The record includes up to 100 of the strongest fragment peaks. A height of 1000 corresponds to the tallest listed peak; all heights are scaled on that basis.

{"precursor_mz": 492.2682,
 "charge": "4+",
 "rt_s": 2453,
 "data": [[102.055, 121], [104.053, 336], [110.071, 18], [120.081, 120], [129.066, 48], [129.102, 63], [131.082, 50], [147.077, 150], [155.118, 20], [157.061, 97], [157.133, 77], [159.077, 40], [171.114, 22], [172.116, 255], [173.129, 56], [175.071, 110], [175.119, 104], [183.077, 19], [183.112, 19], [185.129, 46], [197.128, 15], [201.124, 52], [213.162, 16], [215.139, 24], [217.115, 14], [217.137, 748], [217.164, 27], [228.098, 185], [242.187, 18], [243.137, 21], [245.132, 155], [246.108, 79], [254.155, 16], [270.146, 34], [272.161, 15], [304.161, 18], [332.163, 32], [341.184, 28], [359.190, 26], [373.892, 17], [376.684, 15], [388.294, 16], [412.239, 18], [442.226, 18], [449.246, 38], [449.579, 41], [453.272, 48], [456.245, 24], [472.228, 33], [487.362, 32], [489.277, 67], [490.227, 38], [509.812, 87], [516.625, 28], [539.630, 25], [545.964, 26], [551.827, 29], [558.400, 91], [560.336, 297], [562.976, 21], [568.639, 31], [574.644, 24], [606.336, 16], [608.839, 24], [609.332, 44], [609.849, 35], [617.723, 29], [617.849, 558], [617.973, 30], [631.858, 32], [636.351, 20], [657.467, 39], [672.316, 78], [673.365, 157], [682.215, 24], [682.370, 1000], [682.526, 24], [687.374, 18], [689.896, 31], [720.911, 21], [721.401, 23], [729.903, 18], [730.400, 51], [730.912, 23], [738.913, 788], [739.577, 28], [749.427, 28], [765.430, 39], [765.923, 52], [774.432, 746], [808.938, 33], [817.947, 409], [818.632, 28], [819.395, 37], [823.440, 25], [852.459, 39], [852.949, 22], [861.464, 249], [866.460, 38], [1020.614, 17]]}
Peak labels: 102.055 = imm(E), 104.053 = imm(M), 120.081 = imm(F), 131.082 = SA-CO internal, 147.077 = SS-CO internal, 157.061 = SS-H2O internal, 157.133 = AL-CO internal, 159.077 = SA internal, 173.129 = LS-CO internal, 175.071 = SS internal, 175.119 = y1, 183.112 = LS-H2O internal, 185.129 = AL internal, 197.128 = TL-H2O internal, 201.124 = LS internal, 215.139 = TL internal, 217.137 = a2, 228.098 = SSA-H2O internal, 245.132 = b2, 246.108 = SSA internal, 272.161 = SAL internal, 304.161 = y2, 332.163 = b3, 359.190 = LSSA internal, 373.892 = y9+++, 412.239 = y10+++, 453.272 = y7++, 472.228 = b5-H2O, 489.277 = y4, 509.812 = y8++, 516.625 = y13+++, 551.827 = y9-NH3++, 560.336 = y9++, 574.644 = y15+++, 608.839 = y10-H2O++, 609.332 = y10-NH3++, 617.849 = y10++, 636.351 = y5, 673.365 = y11-H2O++, 682.370 = y11++, 729.903 = y12-H2O++, 730.400 = y12-NH3++, 738.913 = y12++, 749.427 = y6, 765.430 = y13-H2O++, 765.923 = y13-NH3++, 774.432 = y13++, 808.938 = y14-H2O++, 817.947 = y14++, 823.440 = b15-NH3++, 852.459 = y15-H2O++, 852.949 = y15-NH3++, 861.464 = y15++
Peptide candidates:
1. MLSSALEDTLRLFGKER 0.99
PTMs: none; Molecular formula: C85H144N24O27S; Mass error: +4.2 ppm; Intensity explained: 83%; Protein match: DNA 3'-5' helicase (Amuc_1075, B2UR16); Observed mass: 1965.044 Da; Order not fixed by the main ion series: M1-L2, G14-K15

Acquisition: Origin (species): Akkermansia muciniphila ATCC BAA-835. Recorded for this sample: strain: MucT (ATCC BAA-835); material: cells; medium: basal medium; treatment: vehicle control; time: 21 h. Proteins were digested with trypsin. Measured on Orbitrap Exploris 480 (HCD).